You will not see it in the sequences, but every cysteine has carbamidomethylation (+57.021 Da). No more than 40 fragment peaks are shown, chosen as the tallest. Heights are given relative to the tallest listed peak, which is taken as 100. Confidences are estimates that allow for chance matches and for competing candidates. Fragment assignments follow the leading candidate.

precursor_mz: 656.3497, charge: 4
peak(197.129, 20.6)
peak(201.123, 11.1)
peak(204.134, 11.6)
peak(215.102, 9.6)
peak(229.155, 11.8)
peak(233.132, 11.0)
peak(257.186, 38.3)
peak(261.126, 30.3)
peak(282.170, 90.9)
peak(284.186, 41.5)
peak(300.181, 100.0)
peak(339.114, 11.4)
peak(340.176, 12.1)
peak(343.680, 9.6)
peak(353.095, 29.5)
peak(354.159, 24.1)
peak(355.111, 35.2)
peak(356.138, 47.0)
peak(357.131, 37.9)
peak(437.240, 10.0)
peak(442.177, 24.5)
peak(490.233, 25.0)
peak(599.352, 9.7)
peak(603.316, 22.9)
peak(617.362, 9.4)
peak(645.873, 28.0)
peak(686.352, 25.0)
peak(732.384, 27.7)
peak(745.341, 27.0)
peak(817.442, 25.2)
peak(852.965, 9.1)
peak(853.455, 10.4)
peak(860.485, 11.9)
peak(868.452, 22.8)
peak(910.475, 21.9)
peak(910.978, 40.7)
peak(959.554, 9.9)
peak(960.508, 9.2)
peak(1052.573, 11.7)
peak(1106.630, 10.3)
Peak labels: b2-CH4SO 197.129 | y2 204.134 | a2 233.132 | b2 261.126 | y6-H2O 2+ 300.181 | b4 490.233 | y6-H2O 599.352 | b5 603.316 | y6 617.362 | y12 2+ 645.873 | b6-H2O 686.352 | y7 732.384 | y15 2+ 817.442 | y16 2+ 852.965 | y8 860.485 | y17 2+ 910.475 | y17 2+ isotope 910.978 | y9 959.554 | y10 1106.630
Hits:
1) M[Oxidation]LTQLTVDADEVALFVKDGKVEGK - 99%
PTMs: oxidation on M1
Chemical formula: C115H192N28O39S
Bonds covered: 13 of 23
Organism: Myxococcus xanthus
Measured neutral mass: 2621.370 Da
Order not fixed by the main ion series: M1-L2, T3-Q4, T6-V7, D10-V12, A13-L14, G19-E22, G23-K24

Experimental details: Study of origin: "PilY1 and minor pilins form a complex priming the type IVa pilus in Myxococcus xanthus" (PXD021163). Source organism: Myxococcus xanthus DK 1622. Sample conditions: strain: DK1622 derivative. The proteins were cleaved with trypsin. Acquisition was done on Q Exactive.